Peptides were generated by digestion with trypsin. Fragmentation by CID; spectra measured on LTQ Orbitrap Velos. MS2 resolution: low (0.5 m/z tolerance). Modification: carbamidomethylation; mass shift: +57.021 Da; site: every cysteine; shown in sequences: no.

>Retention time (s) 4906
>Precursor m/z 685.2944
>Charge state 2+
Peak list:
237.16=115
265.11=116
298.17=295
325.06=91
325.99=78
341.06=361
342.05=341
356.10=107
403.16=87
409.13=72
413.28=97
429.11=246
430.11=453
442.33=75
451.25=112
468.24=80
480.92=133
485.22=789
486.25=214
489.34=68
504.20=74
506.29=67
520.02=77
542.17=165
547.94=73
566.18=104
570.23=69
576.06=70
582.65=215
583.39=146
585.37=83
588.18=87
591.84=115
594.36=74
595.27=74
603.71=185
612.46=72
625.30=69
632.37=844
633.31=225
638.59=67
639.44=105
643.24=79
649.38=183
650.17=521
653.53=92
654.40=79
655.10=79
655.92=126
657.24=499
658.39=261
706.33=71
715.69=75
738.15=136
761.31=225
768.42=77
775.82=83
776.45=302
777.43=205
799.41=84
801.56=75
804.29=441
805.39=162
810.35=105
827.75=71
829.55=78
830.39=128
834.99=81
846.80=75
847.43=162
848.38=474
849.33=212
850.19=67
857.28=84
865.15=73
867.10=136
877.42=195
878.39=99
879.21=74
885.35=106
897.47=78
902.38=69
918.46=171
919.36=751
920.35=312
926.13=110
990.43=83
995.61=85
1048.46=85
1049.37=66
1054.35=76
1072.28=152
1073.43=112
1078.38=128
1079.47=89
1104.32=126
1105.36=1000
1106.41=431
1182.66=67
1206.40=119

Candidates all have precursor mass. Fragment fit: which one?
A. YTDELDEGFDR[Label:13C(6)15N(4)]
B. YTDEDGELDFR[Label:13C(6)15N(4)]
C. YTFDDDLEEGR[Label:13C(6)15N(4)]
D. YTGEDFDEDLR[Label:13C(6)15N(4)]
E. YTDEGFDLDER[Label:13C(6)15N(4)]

(D)
Matched b and y ions stand at 7 for A, 6 for B, 4 for C, 15 for D and 11 for E.

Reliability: very strong, 99%
Fragment annotation:
a2+	237.16
b2+	265.11
y2+	298.17
y3+	413.28
b4+ or y7-H2O++	451.25
y4+	542.17
b5+	566.18
y10++	603.71
y5+	657.24
y5+ M+1	658.39
y6+	804.29
y6+ M+1	805.39
y7-NH3+	902.38
y7+	919.36
y7+ M+1	920.35
y8+	1048.46
y8+ M+1	1049.37
b9-H2O+	1054.35
b9+	1072.28
b9+ M+1	1073.43
y9+	1105.36
y9+ M+1	1106.41
y10+	1206.40